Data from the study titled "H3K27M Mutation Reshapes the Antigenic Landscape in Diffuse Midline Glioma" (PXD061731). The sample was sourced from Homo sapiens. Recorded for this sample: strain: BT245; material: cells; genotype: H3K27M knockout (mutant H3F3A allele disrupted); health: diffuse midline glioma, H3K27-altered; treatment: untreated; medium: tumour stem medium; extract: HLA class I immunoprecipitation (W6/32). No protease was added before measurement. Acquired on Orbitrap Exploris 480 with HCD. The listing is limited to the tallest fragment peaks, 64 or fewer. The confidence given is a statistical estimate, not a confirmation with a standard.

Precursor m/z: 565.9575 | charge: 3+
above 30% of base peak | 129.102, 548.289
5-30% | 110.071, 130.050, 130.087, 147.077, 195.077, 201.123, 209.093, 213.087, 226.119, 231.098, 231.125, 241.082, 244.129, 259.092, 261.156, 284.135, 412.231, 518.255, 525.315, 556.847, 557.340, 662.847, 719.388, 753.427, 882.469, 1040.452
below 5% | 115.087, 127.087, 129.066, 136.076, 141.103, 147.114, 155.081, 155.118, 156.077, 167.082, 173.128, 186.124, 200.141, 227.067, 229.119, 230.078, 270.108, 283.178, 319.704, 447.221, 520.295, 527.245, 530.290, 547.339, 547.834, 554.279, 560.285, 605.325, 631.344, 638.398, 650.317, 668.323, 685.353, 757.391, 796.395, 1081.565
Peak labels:
147.077,y_1 +Q
284.135,y_2 +H
412.231,y_3 +K
525.315,y_4 +L
638.398,y_5 +I
319.704,y_5^2
753.427,y_6 +D
882.469,y_7 +E
1081.565,y_9 +AQ
662.847,y_11^2 +DK
719.388,y_12^2 +L
259.092,b_2 +EE
129.066,y_1-H2O
130.050,y_1-NH3
241.082,b_2-H2O
668.323,b_6-H2O
1040.452,b_9-H2O
231.098,a_2
560.285,precursor-NH3^3
110.071,imm(H)
Possible peptides:
#1 EELDKAQEDILKHQ (confident, 99%)
Theoretical neutral mass: 1694.8475 Da
Matched intensity: 33%
Bond coverage: 10 of 13
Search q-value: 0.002
Protein: Band 4.1-like protein 2 (EPB41L2, O43491)
Residues: 632-645
Species: Homo sapiens
Neutral mass: 1694.851 Da
Residues the ladder does not order: D4-K5, A6-Q7